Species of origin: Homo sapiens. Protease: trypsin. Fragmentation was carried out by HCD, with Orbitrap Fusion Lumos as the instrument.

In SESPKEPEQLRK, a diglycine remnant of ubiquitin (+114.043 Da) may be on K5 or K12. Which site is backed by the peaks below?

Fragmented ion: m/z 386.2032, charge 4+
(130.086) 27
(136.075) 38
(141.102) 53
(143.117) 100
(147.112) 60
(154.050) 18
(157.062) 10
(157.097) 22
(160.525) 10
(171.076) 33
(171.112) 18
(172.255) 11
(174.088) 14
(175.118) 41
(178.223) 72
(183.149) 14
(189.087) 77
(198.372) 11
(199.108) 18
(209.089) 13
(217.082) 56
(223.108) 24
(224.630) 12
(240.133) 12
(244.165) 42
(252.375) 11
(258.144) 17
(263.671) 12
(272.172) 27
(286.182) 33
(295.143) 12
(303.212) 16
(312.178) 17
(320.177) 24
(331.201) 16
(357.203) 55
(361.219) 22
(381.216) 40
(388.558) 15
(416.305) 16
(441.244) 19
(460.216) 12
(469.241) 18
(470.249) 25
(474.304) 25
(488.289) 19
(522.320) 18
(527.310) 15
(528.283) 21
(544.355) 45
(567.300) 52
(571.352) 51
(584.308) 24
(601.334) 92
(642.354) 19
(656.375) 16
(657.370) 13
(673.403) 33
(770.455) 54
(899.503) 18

Checked against y1 at 147.112, y4 at 544.355 and y6 at 770.455: K5 fits, no fit for K12. Localized to K5: SESPK[GG]EPEQLRK.

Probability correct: 0.99
Labelled peaks:
ion	m/z
y1	147.112
y2	303.212
y3	416.305
y4	544.355
y5	673.403
y6	770.455
y7	899.503
y8^3	381.216
b2	217.082
y1-17	130.086
y2-17	286.182
y5-17	656.375
y7-18^2	441.244
a2	189.087
int. PK[GG]E	469.241